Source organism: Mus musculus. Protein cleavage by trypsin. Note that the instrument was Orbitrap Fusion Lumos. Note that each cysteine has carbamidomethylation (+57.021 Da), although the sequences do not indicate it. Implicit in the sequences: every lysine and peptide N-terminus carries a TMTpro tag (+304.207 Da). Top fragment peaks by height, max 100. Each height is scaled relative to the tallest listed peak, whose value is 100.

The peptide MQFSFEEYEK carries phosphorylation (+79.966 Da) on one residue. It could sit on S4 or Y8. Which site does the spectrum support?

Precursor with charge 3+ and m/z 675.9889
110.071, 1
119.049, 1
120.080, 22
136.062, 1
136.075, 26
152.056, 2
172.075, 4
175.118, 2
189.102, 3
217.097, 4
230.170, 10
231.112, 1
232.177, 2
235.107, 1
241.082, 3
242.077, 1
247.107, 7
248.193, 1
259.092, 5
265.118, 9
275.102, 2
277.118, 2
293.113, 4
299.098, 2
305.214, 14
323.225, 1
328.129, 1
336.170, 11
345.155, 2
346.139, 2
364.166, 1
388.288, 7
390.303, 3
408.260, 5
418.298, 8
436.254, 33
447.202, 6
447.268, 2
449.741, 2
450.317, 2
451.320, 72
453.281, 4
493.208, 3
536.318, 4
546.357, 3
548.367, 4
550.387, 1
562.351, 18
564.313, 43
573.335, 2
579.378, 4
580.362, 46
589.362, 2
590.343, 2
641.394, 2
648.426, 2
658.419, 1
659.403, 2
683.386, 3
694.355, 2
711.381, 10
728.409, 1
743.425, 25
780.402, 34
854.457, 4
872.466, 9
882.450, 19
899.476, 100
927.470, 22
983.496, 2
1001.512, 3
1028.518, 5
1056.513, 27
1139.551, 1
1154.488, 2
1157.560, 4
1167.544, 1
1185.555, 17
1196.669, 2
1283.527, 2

The modification must be on S4, not on Y8, to fit y3 at 743.425, y4 at 872.466 and y5 at 1001.512. It sits on S4: MQFS(+79.97)FEEYEK.

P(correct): 99%
Interpreted peaks: 451.320 is y1, 580.362 is y2, 564.313 is b2, 780.402 is b4-H3PO4, 436.254 is b1, 1056.513 is b6-H3PO4, 136.075 is immonium Y, 743.425 is y3, 120.080 is immonium F, 927.470 is b5-H3PO4, 562.351 is y2-H2O, 1185.555 is b7-H3PO4, 305.214 is tag ion, 711.381 is b3, 872.466 is y4, 265.118 is int EY-CO, 408.260 is a1, 259.092 is int EE, 293.113 is int EY, 536.318 is a2, 854.457 is y4-H2O, 241.082 is int EE-H2O, 683.386 is a3, 1001.512 is y5, 983.496 is y5-H2O, 1154.488 is b6, 275.102 is int EY-H2O, 277.118 is int FE, 694.355 is b3-NH3, 1283.527 is b7